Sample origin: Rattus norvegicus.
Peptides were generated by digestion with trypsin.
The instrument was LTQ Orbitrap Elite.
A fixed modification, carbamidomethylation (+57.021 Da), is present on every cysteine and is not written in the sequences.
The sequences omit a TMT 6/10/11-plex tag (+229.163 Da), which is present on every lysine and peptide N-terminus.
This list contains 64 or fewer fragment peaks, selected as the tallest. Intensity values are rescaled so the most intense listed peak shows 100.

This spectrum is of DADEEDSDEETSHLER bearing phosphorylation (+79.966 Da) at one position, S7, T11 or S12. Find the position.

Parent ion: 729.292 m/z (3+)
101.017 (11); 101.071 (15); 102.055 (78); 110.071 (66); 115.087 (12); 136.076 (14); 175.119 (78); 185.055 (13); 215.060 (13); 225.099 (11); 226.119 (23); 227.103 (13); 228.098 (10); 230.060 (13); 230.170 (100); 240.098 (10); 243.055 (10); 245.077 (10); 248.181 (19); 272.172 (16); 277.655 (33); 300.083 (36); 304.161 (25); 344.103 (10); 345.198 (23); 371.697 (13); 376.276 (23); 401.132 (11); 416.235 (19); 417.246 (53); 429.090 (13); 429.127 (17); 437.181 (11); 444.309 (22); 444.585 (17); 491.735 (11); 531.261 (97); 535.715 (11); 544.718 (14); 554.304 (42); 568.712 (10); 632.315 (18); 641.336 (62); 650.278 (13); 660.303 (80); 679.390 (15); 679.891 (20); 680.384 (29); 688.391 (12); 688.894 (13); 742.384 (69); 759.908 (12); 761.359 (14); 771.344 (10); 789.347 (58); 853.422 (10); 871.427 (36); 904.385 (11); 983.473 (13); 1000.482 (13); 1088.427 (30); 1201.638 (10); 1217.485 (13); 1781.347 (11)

The observation of y6++ at 371.697, y6 at 742.384 and y7 at 871.427 is consistent with S7 and inconsistent with T11. Placement on S7 fits y5 at 641.336, y6 at 742.384 and y7 at 871.427; placement on S12 does not. The site turns out to be S7: DADEEDS[+79.9663]DEETSHLER.

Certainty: 99%
Ions assigned: 102.055 [immonium E]; 110.071 [immonium H]; 175.119 [y1]; 225.099 [int SH]; 230.170 [whole tag]; 245.077 [int DE]; 277.655 [y4++]; 304.161 [y2]; 345.198 [b1]; 371.697 [y6++]; 416.235 [b2]; 417.246 [y3]; 491.735 [y8-H2O++]; 531.261 [b3]; 554.304 [y4]; 641.336 [y5]; 650.278 [y11-H3PO4++]; 660.303 [b4]; 742.384 [y6]; 789.347 [b5]; 853.422 [y7-H2O]; 871.427 [y7]; 1088.427 [b8-H3PO4]